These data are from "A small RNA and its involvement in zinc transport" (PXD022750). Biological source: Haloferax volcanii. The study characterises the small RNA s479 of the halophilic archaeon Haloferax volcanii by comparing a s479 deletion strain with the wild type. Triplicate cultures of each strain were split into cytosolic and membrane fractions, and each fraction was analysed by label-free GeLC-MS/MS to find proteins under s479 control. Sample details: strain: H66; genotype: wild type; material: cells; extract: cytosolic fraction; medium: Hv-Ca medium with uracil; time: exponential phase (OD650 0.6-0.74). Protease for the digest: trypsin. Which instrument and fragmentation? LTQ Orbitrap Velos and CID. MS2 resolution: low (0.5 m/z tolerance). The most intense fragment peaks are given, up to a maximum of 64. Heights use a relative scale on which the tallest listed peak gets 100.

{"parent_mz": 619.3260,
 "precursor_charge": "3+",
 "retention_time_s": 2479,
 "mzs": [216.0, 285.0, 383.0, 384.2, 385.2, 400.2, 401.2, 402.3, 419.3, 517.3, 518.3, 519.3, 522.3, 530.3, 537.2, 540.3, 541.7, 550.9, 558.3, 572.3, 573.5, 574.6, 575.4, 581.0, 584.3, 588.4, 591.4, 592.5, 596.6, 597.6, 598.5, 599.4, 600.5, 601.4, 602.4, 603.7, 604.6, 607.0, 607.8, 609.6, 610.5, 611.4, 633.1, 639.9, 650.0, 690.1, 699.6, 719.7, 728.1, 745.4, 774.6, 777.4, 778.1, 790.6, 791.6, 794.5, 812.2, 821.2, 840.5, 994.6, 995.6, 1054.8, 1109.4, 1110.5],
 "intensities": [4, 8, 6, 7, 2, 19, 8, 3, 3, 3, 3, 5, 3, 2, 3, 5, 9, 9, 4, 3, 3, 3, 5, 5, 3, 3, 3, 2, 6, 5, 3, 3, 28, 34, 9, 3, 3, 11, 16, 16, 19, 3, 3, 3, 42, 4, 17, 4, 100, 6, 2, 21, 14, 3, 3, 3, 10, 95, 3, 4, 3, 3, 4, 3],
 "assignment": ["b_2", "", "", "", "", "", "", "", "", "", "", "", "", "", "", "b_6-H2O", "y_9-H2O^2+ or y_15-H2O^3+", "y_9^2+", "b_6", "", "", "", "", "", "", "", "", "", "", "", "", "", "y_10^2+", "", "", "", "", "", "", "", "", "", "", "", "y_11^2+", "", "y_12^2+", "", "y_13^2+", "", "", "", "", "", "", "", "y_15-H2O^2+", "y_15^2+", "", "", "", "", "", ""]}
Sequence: SQSVGVVVPAYRPDPER
Posterior probability: 99%
PTMs: none; Theoretical neutral mass: 1854.9588 Da; Bond coverage: 6 of 16; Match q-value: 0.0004; From protein: Glycosyltransferase (FQA18_07530, A0A558GBY0); Position in protein: 2-18; Taxon: Haloferax volcanii; Observed mass: 1854.956 Da